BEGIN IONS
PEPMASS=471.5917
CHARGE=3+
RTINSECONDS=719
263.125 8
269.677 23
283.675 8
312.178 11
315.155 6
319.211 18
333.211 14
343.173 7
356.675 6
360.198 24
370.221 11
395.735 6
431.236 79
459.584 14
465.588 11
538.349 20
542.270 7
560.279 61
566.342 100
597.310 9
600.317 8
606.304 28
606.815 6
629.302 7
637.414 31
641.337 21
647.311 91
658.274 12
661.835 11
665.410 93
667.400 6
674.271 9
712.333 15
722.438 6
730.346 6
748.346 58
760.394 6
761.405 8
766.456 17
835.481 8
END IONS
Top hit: GGVRPVVTSEANAR, 99%
Calculated mass: 1411.7532 Da; Mass error: +0.1 ppm; Matched intensity: 68%; From protein: Sigma-54 dependent DNA-binding reponse regulator Nla28 (nla28, Q1DD46); Protein positions: 334-347; Species: Myxococcus xanthus; Neutral mass: 1411.753 Da
Fragment assignments: 360.20: y3, 431.24: y4, 560.28: y5, 647.31: y6, 370.22: b4, 566.34: b6, 283.68: b6 2+, 665.41: b7, 333.21: b7 2+, 766.46: b8, 343.17: y3-NH3, 542.27: y5-H2O, 629.30: y6-H2O, 315.16: y6-H2O 2+, 730.35: y7-H2O, 835.48: b9-H2O, 538.35: a6, 637.41: a7, 465.59: precursor-H2O 3+

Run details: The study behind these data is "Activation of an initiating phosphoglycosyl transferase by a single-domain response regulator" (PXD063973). Species: Myxococcus xanthus DK 1622. Recorded for this sample: strain: DK1622 background; material: cells. Enzymatic digestion was performed using trypsin. Which instrument and fragmentation? Orbitrap Exploris 480 and HCD.